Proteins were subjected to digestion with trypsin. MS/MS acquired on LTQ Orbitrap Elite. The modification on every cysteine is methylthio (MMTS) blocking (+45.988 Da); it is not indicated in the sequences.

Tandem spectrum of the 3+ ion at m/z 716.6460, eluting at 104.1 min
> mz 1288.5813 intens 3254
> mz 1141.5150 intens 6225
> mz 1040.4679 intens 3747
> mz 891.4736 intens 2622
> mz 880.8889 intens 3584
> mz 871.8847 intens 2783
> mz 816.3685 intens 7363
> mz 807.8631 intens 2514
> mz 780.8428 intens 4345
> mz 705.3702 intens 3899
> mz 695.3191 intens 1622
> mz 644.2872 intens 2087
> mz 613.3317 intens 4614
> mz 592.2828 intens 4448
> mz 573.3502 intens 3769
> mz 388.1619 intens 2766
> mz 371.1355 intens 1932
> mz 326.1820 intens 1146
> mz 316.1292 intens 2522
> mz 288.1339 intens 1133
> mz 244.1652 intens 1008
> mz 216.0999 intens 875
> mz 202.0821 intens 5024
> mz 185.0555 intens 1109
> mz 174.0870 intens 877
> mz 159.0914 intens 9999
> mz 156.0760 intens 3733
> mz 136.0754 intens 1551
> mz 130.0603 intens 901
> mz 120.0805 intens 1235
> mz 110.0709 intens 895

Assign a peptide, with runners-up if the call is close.
SNWEAGNTFTCSVLHEGLH
Certainty: 99%
Other contenders: none

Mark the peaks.
156.0760 = y1+, 326.1820 = y3+, 592.2828 = y5+, 705.3702 = y6+, 891.4736 = y8+, 1040.4679 = y9+, 1141.5150 = y10+, 1288.5813 = y11+, 695.3191 = y12++, 780.8428 = y14++, 816.3685 = y15++, 880.8889 = y16++, 202.0821 = b2+, 388.1619 = b3+, 807.8631 = y15-NH3++, 871.8847 = y16-H2O++, 185.0555 = b2-NH3+, 371.1355 = b3-NH3+, 174.0870 = a2+, 216.0999 = int. NT, 288.1339 = int. WE-CO, 316.1292 = int. WE, 110.0709 = immonium H, 120.0805 = immonium F, 159.0914 = immonium W